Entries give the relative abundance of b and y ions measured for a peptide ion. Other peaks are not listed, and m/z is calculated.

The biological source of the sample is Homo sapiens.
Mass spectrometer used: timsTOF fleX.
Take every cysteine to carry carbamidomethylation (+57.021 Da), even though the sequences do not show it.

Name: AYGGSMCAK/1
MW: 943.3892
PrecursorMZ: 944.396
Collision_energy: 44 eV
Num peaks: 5
378.1806 100 y3
567.2231 34 b6
710.2960 98 y7
727.2538 67 b7
798.2909 87 b8

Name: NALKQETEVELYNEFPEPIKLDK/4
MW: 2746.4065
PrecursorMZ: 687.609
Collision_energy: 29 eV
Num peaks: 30
457.7325 41 b8++
470.2791 49 y8++
507.2668 7 b9++
543.8134 62 y9++
571.7880 30 b10++
608.3346 36 y10++
616.4028 24 y5
628.3301 48 b11++
665.3561 51 y11++
684.3675 28 b6
709.8618 52 b12++
713.4556 32 y6
746.8878 66 y12++
785.4152 38 b7
803.4298 30 y13++
831.4045 42 b14++
842.4982 6 y7
867.9510 100 y14++
914.4578 32 b8
917.4853 74 y15++
939.5510 46 y8
982.0066 55 y16++
1013.5262 53 b9
1032.5304 44 y17++
1086.6194 27 y9
1142.5688 66 b10
1161.0811 43 y19++
1215.6620 29 y10
1329.7048 7 y11
1492.7682 7 y12

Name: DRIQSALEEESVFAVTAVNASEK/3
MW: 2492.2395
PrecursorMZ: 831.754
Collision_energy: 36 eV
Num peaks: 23
513.2780 60 b4
521.7618 24 b9++
548.2675 45 y5
568.8010 66 y11++
586.2831 57 b10++
600.3100 59 b5
629.7991 81 b11++
647.3359 90 y6
661.8512 78 y13++
671.3471 100 b6
718.3730 90 y7
726.3724 58 y14++
752.8676 46 b13++
784.4312 43 b7
788.3861 90 b14++
819.4207 87 y8
888.4442 54 b16++
913.4738 35 b8
918.4891 41 y9
989.5262 24 y10
1136.5946 39 y11
1258.5909 42 b11
1322.6951 67 y13

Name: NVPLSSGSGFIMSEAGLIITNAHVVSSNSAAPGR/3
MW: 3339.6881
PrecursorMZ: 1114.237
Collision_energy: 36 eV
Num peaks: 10
598.3195 22 b6
742.3730 62 b8
1044.5432 100 y11
1190.5874 11 b12
1198.1235 76 y24++
1198.6176 10 b24++
1459.2273 66 y30++
1467.7299 23 y15
1477.6991 75 b15
1564.2957 68 y32++

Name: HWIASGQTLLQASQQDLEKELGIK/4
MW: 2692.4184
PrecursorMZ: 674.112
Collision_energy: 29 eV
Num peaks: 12
508.2667 37 b4
554.3009 100 b10++
650.8590 83 y11++
652.3202 60 b6
653.8488 20 b12++
729.8936 57 y13++
780.3787 39 b7
793.9229 53 y14++
850.4649 70 y15++
881.4265 72 b8
994.5105 24 b9
1044.5935 20 y9

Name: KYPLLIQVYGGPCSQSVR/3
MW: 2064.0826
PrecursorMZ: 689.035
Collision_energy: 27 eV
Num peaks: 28
361.2194 81 y3
417.2003 61 y7++
428.7682 73 b7++
445.7111 40 y8++
474.2218 83 y9++
478.3024 100 b8++
489.2780 59 y4
502.3024 45 b4
555.7535 58 y10++
576.3100 86 y5
588.3448 50 b10++
605.2877 81 y11++
615.3865 48 b5
669.3170 44 y12++
728.4705 51 b6
736.3406 31 y6
745.3972 72 b13++
833.3934 51 y7
856.5291 36 b7
887.4694 54 y16++
890.4149 35 y8
947.4363 41 y9
955.5975 65 b8
1110.4996 48 y10
1118.6609 45 b9
1175.6823 50 b10
1209.5681 41 y11
1232.7037 26 b11

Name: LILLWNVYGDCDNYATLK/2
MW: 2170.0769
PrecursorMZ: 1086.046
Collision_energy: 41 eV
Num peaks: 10
432.2816 73 y4
453.3435 42 b4
639.4229 69 b5
709.3879 100 y6
753.4658 65 b6
852.5342 28 b7
1015.5975 60 b8
1156.4939 46 y10
1319.5573 29 y11
1532.6686 55 y13

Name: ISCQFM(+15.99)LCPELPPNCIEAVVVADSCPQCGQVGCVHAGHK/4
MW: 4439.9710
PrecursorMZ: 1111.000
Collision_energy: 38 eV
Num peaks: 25
341.1932 80 y3
489.2126 24 b4
636.2810 32 b5
719.3273 41 y13++
767.8537 96 y14++
783.3164 70 b6
847.8691 72 y15++
891.3851 72 y16++
896.4005 52 b7
948.8986 11 y17++
964.4781 41 y9
984.4171 62 y18++
1033.9513 67 y19++
1056.4312 23 b8
1083.4855 100 y20++
1133.0198 36 y21++
1149.5582 92 y11
1168.5383 53 y22++
1233.0596 47 y23++
1282.5265 21 b10
1289.6016 37 y24++
1395.6106 40 b11
1475.1648 20 y27++
1523.6912 56 y28++
1693.2809 47 y31++

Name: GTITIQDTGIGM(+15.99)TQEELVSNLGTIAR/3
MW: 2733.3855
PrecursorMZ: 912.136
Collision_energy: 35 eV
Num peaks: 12
517.3093 50 y5
614.3508 63 b6
630.3933 100 y6
744.4363 55 y7
831.4683 72 y8
867.9382 72 y16++
887.4469 53 b9
930.5367 62 y9
1000.5309 60 b10
1172.6633 15 y11
1181.5996 41 y22++
1301.7059 36 y12

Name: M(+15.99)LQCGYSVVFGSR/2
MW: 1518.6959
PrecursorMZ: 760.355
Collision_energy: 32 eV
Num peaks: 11
319.1725 72 y3
389.1853 23 b3
549.2159 100 b4
565.3093 41 y5
606.2374 67 b5
664.3777 73 y6
751.4097 48 y7
914.4730 52 y8
971.4945 48 y9
1054.4696 39 b9
1131.5251 57 y10

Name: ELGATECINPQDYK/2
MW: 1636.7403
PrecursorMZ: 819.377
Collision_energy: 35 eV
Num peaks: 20
243.1339 10 b2
300.1554 25 b3
310.1761 30 y2
371.1925 4 b4
425.2031 24 y3
472.2402 20 b5
553.2617 19 y4
601.2828 16 b6
650.3144 100 y5
761.3134 20 b7
764.3574 31 y6
874.3975 24 b8
877.4414 24 y7
988.4404 20 b9
1037.4720 22 y8
1085.4932 21 b10
1166.5146 16 y9
1267.5624 30 y10
1328.5787 18 b12
1395.6208 23 y12

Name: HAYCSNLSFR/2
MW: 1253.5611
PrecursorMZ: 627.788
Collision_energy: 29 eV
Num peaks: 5
723.3784 100 y6
846.3563 35 b7
883.4091 40 y7
1046.4724 74 y8
1117.5095 69 y9